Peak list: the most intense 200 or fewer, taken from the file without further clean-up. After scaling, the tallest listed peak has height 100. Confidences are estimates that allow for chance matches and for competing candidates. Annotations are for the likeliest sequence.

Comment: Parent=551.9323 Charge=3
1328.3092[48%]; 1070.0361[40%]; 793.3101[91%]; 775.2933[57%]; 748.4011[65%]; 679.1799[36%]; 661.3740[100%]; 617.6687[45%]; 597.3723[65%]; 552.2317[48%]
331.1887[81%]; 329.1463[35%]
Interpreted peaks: [(661.3740, "y6"), (793.3101, "b7"), (331.1887, "y6++"), (597.3723, "y6-CH4SO"), (748.4011, "y7"), (775.2933, "b7-H2O")]
Top hit: EM(ox)KGDTDISPAAM(ox)KK, probability 60%
Precursor neutral mass: 1652.775 Da

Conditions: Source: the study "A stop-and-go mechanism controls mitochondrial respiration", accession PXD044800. Species sampled: Saccharomyces cerevisiae. Conditions of this sample: material: mitochondria. Enzyme used for proteolysis: trypsin. For these measurements the instrument was Orbitrap Exploris 480.